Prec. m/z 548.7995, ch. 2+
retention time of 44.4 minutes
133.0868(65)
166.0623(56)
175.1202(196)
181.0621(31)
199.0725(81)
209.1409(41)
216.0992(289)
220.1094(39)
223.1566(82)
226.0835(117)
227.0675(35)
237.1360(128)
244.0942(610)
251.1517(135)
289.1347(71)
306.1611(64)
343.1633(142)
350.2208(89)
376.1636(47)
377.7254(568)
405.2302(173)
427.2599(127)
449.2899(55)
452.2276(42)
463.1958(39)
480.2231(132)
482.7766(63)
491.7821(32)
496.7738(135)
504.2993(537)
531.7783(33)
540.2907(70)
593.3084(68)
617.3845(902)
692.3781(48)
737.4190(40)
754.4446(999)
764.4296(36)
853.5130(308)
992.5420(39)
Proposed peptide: NEVHLVVMR (99%)
Mods: none; Chemical formula: C47H81N15O13S; Calculated mass: 1095.5859 Da; Mass error: -1.3 ppm; Matched intensity: 92%; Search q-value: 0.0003; Order taken from the database: none
Identified fragments: 754.4446 = y6 | 617.3845 = y5 | 244.0942 = b2 | 377.7254 = y6++ | 504.2993 = y4 | 853.5130 = y7 | 216.0992 = a2 | 175.1202 = y1 | 405.2302 = y3 | 343.1633 = b3 | 251.1517 = int. HL | 480.2231 = b4 | 237.1360 = int. VH | 427.2599 = y7++ | 226.0835 = b2-H2O | 350.2208 = int. VHL | 223.1566 = int. HL-CO | 289.1347 = y2-NH3 | 540.2907 = p-NH3++ | 593.3084 = b5 | 306.1611 = y2 | 482.7766 = y8-H2O++ | 449.2899 = int. VHLV | 692.3781 = b6 | 452.2276 = a4 | 209.1409 = int. VH-CO | 737.4190 = y6-NH3 | 463.1958 = b4-NH3 | 227.0675 = b2-NH3 | 491.7821 = y8++

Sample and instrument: The digestion used trypsin. Acquisition details: instrument Orbitrap Exploris 480, fragmentation HCD.